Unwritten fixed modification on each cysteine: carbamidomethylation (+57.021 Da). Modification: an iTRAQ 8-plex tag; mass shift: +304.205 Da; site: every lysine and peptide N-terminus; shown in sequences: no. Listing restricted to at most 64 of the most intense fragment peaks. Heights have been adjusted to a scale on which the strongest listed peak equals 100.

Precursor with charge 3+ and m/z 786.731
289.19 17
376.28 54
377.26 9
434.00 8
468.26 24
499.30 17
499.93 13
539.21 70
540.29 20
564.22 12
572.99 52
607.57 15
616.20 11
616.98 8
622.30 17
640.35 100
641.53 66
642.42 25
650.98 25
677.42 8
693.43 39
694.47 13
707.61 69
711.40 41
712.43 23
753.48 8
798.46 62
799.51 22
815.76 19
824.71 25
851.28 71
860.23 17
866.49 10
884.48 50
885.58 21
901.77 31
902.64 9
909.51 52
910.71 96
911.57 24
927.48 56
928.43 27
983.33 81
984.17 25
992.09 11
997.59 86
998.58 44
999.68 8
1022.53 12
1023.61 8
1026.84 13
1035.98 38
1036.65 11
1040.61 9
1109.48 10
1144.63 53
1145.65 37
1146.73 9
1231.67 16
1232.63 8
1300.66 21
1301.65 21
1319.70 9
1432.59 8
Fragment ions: 289.19 [y(2)]; 376.28 [y(3)]; 377.26 [y(3) 13C]; 468.26 [b(1)]; 499.30 [b(6)^2+]; 539.21 [y(4)]; 540.29 [y(4) 13C]; 564.22 [y(10)^2+]; 622.30 [y(5)-H2O]; 640.35 [y(5)]; 650.98 [b(9)-H2O^2+]; 707.61 [b(10)-H2O^2+]; 711.40 [y(6)]; 712.43 [y(6) 13C]; 753.48 [b(4)-H2O]; 798.46 [y(7)]; 799.51 [y(7) 13C]; 824.71 [b(12)^2+]; 851.28 [b(13)-H2O^2+]; 860.23 [b(13)^2+]; 866.49 [b(5)-H2O]; 884.48 [b(5)]; 885.58 [b(5) 13C]; 910.71 [b(14)^2+]; 927.48 [y(8)]; 928.43 [y(8) 13C]; 983.33 [b(15)-H2O^2+]; 992.09 [b(15)^2+]; 997.59 [b(6)]; 998.58 [b(6) 13C]; 1022.53 [y(9)-H2O]; 1023.61 [y(9)-H2O 13C]; 1035.98 [b(16)^2+]; 1040.61 [y(9)]; 1144.63 [b(7)]; 1145.65 [b(7) 13C]; 1231.67 [b(8)]; 1232.63 [b(8) 13C]
Best candidate: YSESLLFSSLESATYSNR [very strong]
Calculated monoisotopic mass: 2357.1694 Da
Matched intensity: 72%
Backbone bonds with an ion: 13 of 17

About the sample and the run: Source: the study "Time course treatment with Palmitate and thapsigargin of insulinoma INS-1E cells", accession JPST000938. Organism of origin: Rattus rattus. Experimental condition: material: INS-1E insulinoma cells; strain: INS-1E. Digestion: trypsin. Peptides were fragmented with CID and the spectra were recorded on LTQ Orbitrap Velos. Fragments were measured at unit resolution, so match them within 0.5 m/z.